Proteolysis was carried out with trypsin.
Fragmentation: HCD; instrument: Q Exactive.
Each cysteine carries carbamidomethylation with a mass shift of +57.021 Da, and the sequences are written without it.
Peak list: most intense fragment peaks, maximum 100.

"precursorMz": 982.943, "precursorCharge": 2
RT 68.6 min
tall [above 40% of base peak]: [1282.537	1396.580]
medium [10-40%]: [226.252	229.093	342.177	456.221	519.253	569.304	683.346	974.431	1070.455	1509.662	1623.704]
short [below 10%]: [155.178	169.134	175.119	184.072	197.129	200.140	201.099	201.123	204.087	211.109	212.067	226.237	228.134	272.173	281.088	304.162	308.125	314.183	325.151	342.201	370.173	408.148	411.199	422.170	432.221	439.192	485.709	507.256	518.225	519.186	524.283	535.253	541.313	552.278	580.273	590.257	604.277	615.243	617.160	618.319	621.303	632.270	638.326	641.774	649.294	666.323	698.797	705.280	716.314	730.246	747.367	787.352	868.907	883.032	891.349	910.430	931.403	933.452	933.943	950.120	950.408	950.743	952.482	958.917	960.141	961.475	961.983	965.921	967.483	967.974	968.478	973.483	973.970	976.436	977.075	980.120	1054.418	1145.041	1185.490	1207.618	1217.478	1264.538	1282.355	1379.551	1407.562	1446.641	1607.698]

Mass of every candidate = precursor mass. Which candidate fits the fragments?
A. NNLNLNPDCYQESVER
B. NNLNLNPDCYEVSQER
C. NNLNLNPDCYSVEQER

Option B. Totals of matched b and y ions: 18 for A, 22 for B and 19 for C.

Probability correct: 0.99
Labelled peaks: 175.119 y1+, 200.140 internal NL-CO, 201.099 a2+, 212.067 b2-NH3+, 228.134 internal NL, 229.093 b2+, 304.162 y2+, 314.183 a3+, 325.151 b3-NH3+, 342.177 b3+, 432.221 y3+, 439.192 b4-NH3+, 456.221 b4+, 519.253 y4+, 541.313 a5+, 552.278 b5-NH3+, 569.304 b5+, 618.319 y5+, 641.774 y10++, 666.323 b6-NH3+, 683.346 b6+, 698.797 y11++, 747.367 y6+, 868.907 y14++, 910.430 y7+, 974.431 precursor-NH3++, 1070.455 y8+, 1185.490 y9+, 1264.538 y10-H2O+, 1282.537 y10+, 1379.551 y11-NH3+, 1396.580 y11+, 1446.641 b12+, 1509.662 y12+, 1623.704 y13+